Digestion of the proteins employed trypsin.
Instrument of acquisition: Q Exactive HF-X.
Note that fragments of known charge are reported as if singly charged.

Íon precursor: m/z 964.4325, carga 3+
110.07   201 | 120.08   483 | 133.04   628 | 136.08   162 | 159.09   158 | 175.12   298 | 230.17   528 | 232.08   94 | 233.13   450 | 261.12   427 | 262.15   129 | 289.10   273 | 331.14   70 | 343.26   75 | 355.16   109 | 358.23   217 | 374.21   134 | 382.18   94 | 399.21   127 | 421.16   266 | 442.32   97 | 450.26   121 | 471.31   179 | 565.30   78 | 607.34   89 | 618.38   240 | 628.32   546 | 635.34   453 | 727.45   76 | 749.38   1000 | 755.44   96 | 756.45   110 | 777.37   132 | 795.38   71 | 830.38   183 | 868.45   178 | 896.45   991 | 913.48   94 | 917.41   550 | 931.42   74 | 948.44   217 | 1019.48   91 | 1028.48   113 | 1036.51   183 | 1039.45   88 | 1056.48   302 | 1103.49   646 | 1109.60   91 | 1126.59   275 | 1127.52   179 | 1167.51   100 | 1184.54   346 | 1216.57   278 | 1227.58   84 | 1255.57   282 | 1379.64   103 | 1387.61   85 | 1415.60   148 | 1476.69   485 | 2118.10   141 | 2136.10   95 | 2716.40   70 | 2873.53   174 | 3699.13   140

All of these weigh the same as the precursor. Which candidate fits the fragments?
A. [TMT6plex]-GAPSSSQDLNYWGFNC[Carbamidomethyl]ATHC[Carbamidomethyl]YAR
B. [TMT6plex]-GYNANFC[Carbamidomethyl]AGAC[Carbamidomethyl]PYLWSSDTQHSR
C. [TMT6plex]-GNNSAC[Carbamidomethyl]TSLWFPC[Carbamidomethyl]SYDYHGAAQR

Final answer: B, [TMT6plex]-GYNANFC[Carbamidomethyl]AGAC[Carbamidomethyl]PYLWSSDTQHSR.

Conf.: very strong
Identified fragments: 110.07 (immonium H), 120.08 (immonium F), 133.04 (immonium C(cam)), 136.08 (immonium Y), 159.09 (immonium W), 175.12 (y1), 230.17 (intact tag), 232.08 (int C[Carbamidomethyl]A), 233.13 (int PY-CO), 261.12 (int PY), 262.15 (y2), 289.10 (int C[Carbamidomethyl]AG), 374.21 (int PYL), 382.18 (y3-NH3), 399.21 (y3), 421.16 (int C[Carbamidomethyl]PY), 450.26 (b2), 607.34 (a4), 628.32 (y5), 635.34 (b4), 749.38 (b5), 830.38 (y7), 868.45 (a6), 896.45 (b6), 917.41 (y8), 1028.48 (a7), 1039.45 (b7-NH3), 1056.48 (b7), 1103.49 (y9), 1127.52 (b8), 1167.51 (b9-NH3), 1184.54 (b9), 1216.57 (y10), 1227.58 (a10), 1255.57 (b10), 1379.64 (y11), 1387.61 (a11), 1415.60 (b11), 1476.69 (y12)